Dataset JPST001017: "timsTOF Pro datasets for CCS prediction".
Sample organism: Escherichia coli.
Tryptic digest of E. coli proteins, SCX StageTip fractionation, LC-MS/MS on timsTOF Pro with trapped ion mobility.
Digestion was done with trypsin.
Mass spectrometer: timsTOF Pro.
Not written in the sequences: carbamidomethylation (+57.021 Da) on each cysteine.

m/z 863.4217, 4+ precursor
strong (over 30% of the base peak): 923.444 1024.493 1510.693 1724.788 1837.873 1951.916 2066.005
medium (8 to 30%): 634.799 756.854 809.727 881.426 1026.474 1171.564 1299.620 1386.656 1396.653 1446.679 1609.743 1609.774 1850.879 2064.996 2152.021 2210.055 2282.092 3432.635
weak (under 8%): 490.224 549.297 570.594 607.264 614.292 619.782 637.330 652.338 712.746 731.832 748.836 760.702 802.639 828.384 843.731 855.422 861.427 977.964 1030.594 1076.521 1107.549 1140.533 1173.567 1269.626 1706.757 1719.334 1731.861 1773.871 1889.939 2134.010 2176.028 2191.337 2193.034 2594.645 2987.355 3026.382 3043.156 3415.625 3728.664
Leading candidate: REAEGSHIM[Oxidation]LGAQNVDLNLSGAFTGETSAAM[Oxidation]LK [probable]
Modifications: oxidation on M9 and oxidation on M31
Precursor error: +0.6 ppm
Share of listed intensity explained: 57%
Bond coverage: 14 of 32
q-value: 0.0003
Source protein: Triosephosphate isomerase (tpiA, P0A860)
Position in protein: 52-84
Organism: Escherichia coli
Measured neutral mass: 3449.658 Da
Order not fixed by the main ion series: R1-L10, G11-A12, G21-A22, G25-S28, A29-K33
Labelled peaks: y5 549.297; b12^2+ 634.799; b22^3+ 760.702; b23^3+ 809.727; y17-NH3^2+ 855.422; y9 923.444; y10 1024.493; b20^2+ 1076.521; b10 1140.533; y11 1171.564; y13 1299.620; y14 1386.656; b13 1396.653; b14 1510.693; b15 1609.774; b16-H2O 1706.757; b16 1724.788; b17-CH4SO 1773.871; b17 1837.873; b18 1951.916; b19 2064.996; b20-H2O 2134.010; b20 2152.021; b30-H2O 3026.382